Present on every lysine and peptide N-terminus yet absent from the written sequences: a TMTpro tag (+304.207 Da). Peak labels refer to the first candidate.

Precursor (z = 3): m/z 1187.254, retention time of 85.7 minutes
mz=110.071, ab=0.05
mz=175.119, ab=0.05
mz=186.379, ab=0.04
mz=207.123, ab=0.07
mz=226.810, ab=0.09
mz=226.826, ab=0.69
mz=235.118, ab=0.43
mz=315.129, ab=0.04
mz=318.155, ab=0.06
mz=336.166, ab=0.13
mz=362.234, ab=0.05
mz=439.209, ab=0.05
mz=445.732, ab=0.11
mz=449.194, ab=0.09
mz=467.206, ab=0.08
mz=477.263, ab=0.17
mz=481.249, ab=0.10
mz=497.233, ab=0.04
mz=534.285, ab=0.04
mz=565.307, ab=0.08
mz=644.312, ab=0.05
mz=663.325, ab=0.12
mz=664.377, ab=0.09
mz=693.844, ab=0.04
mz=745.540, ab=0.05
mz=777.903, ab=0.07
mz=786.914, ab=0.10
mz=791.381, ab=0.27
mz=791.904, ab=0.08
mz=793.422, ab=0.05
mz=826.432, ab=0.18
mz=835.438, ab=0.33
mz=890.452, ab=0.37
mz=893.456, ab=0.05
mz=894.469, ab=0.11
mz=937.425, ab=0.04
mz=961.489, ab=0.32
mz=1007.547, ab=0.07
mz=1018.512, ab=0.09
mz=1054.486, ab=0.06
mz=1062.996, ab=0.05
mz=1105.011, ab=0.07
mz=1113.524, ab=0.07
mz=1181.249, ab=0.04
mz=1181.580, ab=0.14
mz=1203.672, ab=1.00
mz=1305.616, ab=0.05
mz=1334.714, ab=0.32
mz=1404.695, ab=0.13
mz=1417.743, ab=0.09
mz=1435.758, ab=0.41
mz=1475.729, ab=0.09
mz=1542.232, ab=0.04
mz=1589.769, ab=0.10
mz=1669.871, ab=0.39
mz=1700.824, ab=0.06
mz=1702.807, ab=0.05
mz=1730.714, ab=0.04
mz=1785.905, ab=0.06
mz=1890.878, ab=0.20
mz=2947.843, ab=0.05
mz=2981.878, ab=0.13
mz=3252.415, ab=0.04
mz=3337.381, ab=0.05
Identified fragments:
- 110.071: imm H
- 175.119: y1
- 207.123: int PH-CO
- 235.118: int PH
- 315.129: int GEQ
- 318.155: int PHT-H2O
- 336.166: int PHT
- 362.234: b1
- 467.206: int PHTM
- 477.263: b2
- 534.285: b3
- 565.307: y5
- 663.325: b4
- 664.377: y6
- 777.903: y14-H2O++
- 786.914: y14++
- 791.381: b5
- 793.422: y7
- 826.432: y15-H2O++
- 835.438: y15++
- 890.452: b6
- 894.469: y8
- 961.489: b7
- 1007.547: y9
- 1018.512: b8
- 1054.486: b18-NH3++
- 1062.996: b18++
- 1105.011: b19-NH3++
- 1113.524: b19++
- 1181.249: p-H2O+++
- 1181.580: p-NH3+++
- 1203.672: y11
- 1305.616: b11
- 1334.714: y12
- 1404.695: b12
- 1417.743: y13-H2O
- 1435.758: y13
- 1475.729: b13
- 1589.769: b14
- 1669.871: y15
- 1890.878: b16
Top hit: GDGEQVAGGETVANWDPHTMPVITEVSGFVR (confident)
Mods: only the fixed ones; Theoretical neutral mass: 3558.7374 Da; Intensity explained: 76%; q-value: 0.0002

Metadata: Protease: trypsin. Spectra were acquired on Orbitrap Fusion Lumos.